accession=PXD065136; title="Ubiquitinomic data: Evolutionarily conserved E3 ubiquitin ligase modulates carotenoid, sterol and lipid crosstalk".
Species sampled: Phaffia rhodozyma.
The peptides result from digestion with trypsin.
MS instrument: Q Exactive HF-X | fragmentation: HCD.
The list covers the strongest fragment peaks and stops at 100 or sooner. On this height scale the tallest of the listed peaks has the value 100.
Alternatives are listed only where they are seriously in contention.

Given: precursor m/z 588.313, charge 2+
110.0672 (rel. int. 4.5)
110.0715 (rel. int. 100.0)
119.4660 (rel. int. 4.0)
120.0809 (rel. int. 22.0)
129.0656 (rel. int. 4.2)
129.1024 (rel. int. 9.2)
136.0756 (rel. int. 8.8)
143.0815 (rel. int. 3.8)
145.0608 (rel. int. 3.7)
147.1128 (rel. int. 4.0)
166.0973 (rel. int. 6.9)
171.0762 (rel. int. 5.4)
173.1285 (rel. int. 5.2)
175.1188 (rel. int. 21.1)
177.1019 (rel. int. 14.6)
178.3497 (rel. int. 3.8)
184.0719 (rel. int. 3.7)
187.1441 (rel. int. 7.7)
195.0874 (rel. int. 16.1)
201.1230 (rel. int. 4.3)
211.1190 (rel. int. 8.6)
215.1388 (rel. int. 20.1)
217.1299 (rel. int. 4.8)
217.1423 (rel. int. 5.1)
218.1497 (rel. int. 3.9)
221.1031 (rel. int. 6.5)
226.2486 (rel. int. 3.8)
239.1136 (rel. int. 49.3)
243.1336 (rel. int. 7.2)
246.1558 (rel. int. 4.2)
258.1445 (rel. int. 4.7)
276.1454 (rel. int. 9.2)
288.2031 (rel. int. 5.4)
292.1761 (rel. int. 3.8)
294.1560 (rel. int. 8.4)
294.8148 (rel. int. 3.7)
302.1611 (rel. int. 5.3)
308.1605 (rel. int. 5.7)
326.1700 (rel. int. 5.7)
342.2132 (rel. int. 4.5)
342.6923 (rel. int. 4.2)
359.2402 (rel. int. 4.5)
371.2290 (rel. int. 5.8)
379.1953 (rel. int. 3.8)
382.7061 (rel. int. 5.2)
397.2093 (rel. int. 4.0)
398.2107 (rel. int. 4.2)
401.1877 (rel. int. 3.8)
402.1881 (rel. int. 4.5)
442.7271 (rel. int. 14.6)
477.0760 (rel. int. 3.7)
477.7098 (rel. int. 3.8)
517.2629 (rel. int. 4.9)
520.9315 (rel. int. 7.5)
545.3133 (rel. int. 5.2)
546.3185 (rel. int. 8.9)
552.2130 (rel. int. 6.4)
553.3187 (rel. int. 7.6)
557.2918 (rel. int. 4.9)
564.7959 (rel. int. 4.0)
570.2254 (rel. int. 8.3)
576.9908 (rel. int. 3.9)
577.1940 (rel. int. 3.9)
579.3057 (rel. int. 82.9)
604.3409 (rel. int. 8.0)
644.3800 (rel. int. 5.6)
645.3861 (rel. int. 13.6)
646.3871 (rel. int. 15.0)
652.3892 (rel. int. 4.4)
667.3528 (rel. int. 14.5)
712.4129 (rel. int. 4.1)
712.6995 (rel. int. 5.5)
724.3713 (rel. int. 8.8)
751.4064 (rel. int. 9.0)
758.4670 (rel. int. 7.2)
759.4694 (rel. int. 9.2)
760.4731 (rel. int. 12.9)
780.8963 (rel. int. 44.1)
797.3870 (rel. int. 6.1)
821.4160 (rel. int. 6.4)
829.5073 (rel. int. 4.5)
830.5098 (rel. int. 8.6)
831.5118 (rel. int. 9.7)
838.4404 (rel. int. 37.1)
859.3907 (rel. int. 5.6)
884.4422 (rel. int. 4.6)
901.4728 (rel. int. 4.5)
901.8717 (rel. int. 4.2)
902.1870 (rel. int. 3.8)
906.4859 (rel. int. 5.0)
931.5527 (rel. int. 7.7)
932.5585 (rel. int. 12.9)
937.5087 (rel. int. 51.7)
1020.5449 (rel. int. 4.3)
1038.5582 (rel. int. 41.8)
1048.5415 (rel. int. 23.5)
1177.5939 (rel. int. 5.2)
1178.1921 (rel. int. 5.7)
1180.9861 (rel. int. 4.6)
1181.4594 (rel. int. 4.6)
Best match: HTVSFSTLQR [99%]
Chemical formula: C51H82N16O16 | Monoisotopic mass: 1174.6095 Da | Explained intensity: 46% | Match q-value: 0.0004 | Taxon: Phaffia rhodozyma | Neutral mass: 1174.611 Da
Peak assignments:
110.0715	Imm-H
120.0809	Imm-F
173.1285	int. TV-28
175.1188	y1
187.1441	int. TL-28
201.1230	int. TV
211.1190	a2
215.1388	int. TL
221.1031	b2-18
239.1136	b2
579.3057	parent-18^2
604.3409	y5
751.4064	y6
821.4160	y7-17
838.4404	y7
937.5087	y8
1020.5449	y9-18
1038.5582	y9